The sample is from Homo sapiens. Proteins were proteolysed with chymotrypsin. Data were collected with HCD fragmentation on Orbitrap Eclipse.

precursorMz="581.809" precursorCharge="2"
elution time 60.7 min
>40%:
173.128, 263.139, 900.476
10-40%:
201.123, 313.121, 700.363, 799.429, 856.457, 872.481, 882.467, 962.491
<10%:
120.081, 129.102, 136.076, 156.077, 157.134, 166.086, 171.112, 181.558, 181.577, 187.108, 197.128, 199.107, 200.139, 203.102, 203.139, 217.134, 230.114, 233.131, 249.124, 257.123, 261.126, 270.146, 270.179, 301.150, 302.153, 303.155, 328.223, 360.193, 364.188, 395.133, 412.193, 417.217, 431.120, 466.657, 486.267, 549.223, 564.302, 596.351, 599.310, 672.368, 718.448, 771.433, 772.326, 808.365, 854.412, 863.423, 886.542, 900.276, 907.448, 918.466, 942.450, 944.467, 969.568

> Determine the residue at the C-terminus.
Phenylalanine, symbol F.

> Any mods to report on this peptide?
Negative.

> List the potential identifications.
SIVDREVTPF (confidence 0.99)

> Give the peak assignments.
120.081,immonium F
166.086,y1
171.112,TP-CO internal
173.128,a2
199.107,TP internal
201.123,b2
263.139,y2
364.188,y3
486.267,REVT internal
672.368,a6
700.363,b6
771.433,a7
799.429,b7
863.423,y7
872.481,a8
882.467,b8-H2O
900.476,b8
962.491,y8

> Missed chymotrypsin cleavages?
No.

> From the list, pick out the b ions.
b2, b6, b7 and b8.